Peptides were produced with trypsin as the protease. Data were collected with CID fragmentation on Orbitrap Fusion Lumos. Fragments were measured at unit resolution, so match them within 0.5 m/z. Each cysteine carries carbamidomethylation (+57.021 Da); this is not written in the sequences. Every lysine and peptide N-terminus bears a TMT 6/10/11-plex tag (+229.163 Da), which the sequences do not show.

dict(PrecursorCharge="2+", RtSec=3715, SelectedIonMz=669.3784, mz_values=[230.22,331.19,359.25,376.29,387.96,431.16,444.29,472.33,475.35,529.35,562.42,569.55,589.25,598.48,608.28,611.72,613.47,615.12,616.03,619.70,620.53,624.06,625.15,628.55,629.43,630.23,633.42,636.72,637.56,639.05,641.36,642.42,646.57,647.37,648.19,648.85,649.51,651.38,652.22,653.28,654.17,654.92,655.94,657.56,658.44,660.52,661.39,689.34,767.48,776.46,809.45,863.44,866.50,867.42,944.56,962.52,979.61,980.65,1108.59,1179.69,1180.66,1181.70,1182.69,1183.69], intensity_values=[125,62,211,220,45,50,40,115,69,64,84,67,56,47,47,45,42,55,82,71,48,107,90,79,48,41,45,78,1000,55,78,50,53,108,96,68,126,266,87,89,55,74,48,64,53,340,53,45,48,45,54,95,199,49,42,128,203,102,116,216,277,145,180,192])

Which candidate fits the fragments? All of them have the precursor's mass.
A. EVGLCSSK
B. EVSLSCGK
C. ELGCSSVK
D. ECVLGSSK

ELGCSSVK, choice C.

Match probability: 99%
Peak annotations: 331.19 a1; 359.25 b1; 376.29 y1; 444.29 a2; 472.33 b2; 475.35 y2; 529.35 b3; 562.42 y3; 649.51 y4; 660.52 parent-18^2; 689.34 b4; 776.46 b5; 809.45 y5; 863.44 b6; 866.50 y6; 867.42 y6 isotope; 944.56 b7-18; 962.52 b7; 979.61 y7; 980.65 y7 isotope